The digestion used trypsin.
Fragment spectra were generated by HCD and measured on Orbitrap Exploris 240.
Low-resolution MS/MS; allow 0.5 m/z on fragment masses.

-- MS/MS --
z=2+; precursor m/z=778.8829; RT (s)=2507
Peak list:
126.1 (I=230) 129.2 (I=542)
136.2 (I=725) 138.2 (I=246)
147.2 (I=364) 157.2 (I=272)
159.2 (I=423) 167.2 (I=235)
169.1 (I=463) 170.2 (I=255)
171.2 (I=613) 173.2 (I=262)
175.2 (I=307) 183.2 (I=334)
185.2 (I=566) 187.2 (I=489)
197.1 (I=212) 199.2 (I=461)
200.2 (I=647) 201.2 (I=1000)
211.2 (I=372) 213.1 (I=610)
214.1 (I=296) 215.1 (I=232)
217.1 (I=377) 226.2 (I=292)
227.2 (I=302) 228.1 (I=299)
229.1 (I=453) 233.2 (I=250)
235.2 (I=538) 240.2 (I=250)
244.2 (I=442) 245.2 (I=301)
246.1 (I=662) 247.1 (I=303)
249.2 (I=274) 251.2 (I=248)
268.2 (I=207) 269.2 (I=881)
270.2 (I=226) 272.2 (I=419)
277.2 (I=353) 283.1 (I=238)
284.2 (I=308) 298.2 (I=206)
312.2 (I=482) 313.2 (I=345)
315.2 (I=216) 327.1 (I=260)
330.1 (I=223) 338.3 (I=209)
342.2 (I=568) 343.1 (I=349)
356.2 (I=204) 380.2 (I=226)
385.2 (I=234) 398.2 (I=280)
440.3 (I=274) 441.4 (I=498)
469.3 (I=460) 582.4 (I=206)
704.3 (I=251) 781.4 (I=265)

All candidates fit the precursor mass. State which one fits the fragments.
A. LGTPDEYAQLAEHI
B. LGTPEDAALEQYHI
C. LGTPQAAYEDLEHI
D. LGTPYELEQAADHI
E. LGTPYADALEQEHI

A, namely LGTPDEYAQLAEHI. Compare the matched b and y ions: 7 for A, 3 for B, 4 for C, 3 for D and 4 for E.

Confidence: 99%
Identified fragments: 269.2 is y2 | 136.2 is imm(Y) | 171.2 is b2 | 469.3 is y4 | 244.2 is a3 | 272.2 is b3 | 398.2 is y3 | 781.4 is y7 | 251.2 is y2-18 | 380.2 is y3-18 | 582.4 is y5